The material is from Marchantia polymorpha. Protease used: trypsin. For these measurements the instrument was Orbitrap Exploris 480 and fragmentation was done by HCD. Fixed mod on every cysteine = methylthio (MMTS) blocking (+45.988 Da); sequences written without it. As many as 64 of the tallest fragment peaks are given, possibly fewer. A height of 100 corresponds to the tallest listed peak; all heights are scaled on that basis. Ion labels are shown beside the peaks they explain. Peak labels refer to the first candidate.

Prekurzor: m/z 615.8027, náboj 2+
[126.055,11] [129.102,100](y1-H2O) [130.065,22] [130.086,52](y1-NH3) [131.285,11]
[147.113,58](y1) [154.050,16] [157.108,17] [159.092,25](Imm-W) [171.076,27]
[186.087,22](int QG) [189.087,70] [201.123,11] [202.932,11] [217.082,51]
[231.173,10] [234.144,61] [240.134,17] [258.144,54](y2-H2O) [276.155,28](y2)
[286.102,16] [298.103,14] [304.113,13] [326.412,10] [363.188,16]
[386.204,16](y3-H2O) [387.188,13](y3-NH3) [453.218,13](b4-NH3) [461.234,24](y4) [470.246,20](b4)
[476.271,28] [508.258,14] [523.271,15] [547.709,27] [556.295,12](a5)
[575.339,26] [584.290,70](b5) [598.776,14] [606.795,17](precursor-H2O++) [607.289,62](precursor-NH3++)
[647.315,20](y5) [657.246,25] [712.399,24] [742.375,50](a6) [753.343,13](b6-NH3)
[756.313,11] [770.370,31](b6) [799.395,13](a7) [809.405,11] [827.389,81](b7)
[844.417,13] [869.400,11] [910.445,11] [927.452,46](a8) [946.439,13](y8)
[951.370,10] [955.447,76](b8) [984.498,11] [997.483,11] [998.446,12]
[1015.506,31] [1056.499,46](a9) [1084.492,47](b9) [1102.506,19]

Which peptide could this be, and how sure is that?
RQGQNWGQEK, 99%

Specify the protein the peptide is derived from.
Uncharacterized protein (AXG93_3218s1090, A0A176WH35), residues 554 to 563; number of other genes with the same peptide: 1.

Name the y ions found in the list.
y1, y2, y4, y5 and y8.

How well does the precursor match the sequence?
The error is +0.6 ppm relative to the theoretical m/z of 615.8023.